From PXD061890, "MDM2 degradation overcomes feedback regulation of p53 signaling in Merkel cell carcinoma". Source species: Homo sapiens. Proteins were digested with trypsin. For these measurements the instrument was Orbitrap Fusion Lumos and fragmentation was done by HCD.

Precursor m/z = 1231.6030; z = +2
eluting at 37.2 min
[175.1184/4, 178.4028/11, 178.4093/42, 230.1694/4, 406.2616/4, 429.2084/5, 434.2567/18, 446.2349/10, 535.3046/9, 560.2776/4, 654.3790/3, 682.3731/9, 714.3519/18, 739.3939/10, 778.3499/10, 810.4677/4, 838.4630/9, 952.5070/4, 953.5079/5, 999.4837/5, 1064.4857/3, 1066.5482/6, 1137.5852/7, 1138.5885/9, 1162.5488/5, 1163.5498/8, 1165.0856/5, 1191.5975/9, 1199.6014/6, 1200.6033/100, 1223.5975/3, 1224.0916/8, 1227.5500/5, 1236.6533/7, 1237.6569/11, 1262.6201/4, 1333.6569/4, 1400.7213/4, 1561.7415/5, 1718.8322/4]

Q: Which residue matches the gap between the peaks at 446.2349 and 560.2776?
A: Difference 114.0427, in line with asparagine (N) (residue mass 114.0429).

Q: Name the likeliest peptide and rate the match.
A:
1. [+304.2071]-ETFGVNNAVYGIDAM[+15.9949]NPSSR (secure)

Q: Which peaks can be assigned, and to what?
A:
- y1 +R, 175.1184
- y4 +PSS, 446.2349
- y5 +N, 560.2776
- y7 +AM[+15.9949], 778.3499
- b1 +[+304.2071]-E, 434.2567
- b2 +T, 535.3046
- b3 +F, 682.3731
- b4 +G, 739.3939
- b5 +V, 838.4630
- b6 +N, 952.5070
- b7 +N, 1066.5482
- b8 +A, 1137.5852
- b9 +V, 1236.6533
- y4-17, 429.2084
- y7-64, 714.3519
- y10-64, 999.4837
- y11-64, 1162.5488
- a1, 406.2616
- a3, 654.3790
- a5, 810.4677
- prec-64(2+), 1199.6014
- b8 isotope, 1138.5885

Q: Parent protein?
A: Eukaryotic translation initiation factor 3 subunit J (EIF3J, O75822), residues 134 to 153.

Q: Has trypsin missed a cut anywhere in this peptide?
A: None.

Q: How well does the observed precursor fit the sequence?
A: The calculated value is m/z 1231.6007, and the resulting error is +1.9 ppm.